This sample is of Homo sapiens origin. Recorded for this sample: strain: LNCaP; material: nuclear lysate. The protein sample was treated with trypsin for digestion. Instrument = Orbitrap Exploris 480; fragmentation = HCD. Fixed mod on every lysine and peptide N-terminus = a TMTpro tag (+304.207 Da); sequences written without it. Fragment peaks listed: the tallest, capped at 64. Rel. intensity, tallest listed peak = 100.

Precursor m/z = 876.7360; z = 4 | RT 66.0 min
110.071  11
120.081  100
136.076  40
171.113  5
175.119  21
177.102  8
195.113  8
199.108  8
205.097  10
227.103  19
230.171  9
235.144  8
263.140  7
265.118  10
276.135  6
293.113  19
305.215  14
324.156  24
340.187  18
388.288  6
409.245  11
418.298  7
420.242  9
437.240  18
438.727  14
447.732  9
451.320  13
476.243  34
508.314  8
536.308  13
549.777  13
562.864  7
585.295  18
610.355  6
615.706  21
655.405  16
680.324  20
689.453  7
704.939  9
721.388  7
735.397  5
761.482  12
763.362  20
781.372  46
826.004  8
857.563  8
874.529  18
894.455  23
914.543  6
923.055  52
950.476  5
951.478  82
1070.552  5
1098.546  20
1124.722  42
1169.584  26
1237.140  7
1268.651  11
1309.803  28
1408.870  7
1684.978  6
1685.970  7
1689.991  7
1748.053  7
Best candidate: DMETIGFAVYEVPPELVGQPAVHLKR (99%)
PTMs: only the fixed ones | Molecular formula: C148[13C]14H257N35[15N]4O44S | Calculated mass: 3502.9143 Da | Matched intensity: 81% | Bond coverage: 17 of 25 | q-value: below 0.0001 | Protein match: Calpain-1 catalytic subunit (CAPN1, P07384) | Order taken from the database: M2-E3, Y10-V12, G18-Q19, P20-V22, H23-K25
Peak identities: immonium H 110.071 | immonium F 120.081 | immonium Y 136.076 | int. IG 171.113 | y1 175.119 | int. GF-CO 177.102 | int. PP 195.113 | int. PE-CO 199.108 | int. GF 205.097 | int. PE 227.103 | int. VY-CO 235.144 | int. VY 263.140 | int. YE-CO 265.118 | int. GFA 276.135 | int. YE 293.113 | whole tag 305.215 | int. PPE 324.156 | int. PEL 340.187 | b1 420.242 | int. PPEL 437.240 | int. PPELV 536.308 | y7²⁺ 562.864 | y14³⁺ 615.706 | y9²⁺ 655.405 | b3 680.324 | y10²⁺ 704.939 | y11²⁺ 761.482 | b4-H2O 763.362 | b4 781.372 | y12²⁺ 826.004 | y4 857.563 | y13²⁺ 874.529 | b5 894.455 | y14-NH3²⁺ 914.543 | y14²⁺ 923.055 | b6 951.478 | a7 1070.552 | b7 1098.546 | y7 1124.722 | b8 1169.584 | b9 1268.651 | y9 1309.803 | y10 1408.870 | y13 1748.053